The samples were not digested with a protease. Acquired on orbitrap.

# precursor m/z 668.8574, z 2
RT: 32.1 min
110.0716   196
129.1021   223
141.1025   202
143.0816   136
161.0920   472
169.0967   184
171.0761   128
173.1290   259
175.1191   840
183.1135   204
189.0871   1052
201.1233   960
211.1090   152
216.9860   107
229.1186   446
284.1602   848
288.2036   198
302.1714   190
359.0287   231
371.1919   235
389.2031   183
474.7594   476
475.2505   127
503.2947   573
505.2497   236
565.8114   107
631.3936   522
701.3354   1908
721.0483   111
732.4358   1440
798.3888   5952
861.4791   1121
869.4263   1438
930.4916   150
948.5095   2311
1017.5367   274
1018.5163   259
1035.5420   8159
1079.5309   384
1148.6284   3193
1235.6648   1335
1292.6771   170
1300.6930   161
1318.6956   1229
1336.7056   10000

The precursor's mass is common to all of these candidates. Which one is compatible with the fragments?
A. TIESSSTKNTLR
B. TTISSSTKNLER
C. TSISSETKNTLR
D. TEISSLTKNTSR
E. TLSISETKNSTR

C, peptide TSISSETKNTLR. Per candidate, the matched b and y ions number 6 for A, 2 for B, 14 for C, 2 for D and 4 for E.

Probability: 99%
Labelled peaks:
y1+	175.1191
y2+	288.2036
y4+	503.2947
y5+	631.3936
y6+	732.4358
y7+	861.4791
y8+	948.5095
y8++	474.7594
y9+	1035.5420
y10+	1148.6284
y11+	1235.6648
b2+	189.0871
b3+	302.1714
b4+	389.2031
y9-H2O+	1017.5367
y9-NH3+	1018.5163
y10-H2O++	565.8114
b2-H2O+	171.0761
b3-H2O+	284.1602
b4-H2O+	371.1919
a2+	161.0920
p+	1336.7056
int SI-CO	173.1290
int SI-H2O	183.1135
int SI	201.1233